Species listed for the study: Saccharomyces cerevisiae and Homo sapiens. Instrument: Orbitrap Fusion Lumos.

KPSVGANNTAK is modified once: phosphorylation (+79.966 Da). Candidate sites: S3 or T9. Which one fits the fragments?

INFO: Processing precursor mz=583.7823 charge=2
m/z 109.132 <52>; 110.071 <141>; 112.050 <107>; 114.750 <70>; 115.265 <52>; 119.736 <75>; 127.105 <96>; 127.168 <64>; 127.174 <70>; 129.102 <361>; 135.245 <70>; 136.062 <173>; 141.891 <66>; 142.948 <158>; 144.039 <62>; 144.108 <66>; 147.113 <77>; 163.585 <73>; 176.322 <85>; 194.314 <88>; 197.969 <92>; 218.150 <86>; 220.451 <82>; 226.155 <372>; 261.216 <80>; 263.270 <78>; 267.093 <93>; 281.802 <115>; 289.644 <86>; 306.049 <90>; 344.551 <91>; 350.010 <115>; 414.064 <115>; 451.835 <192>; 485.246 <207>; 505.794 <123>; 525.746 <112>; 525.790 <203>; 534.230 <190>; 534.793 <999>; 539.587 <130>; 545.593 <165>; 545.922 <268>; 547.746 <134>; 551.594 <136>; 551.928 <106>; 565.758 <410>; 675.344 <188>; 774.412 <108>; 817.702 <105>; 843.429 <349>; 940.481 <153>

With the modification on S3 there is a fit to y7 at 675.344 and y8 at 774.412; with it on T9 there is not. KPS(ph)VGANNTAK, modified at S3.

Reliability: near certain, 99%
Annotated peaks:
534.793: prec-H3PO4^2
226.155: b2
129.102: y1-H2O
843.429: y9-H3PO4
675.344: y7
940.481: y10-H3PO4
774.412: y8
218.150: y2
147.113: y1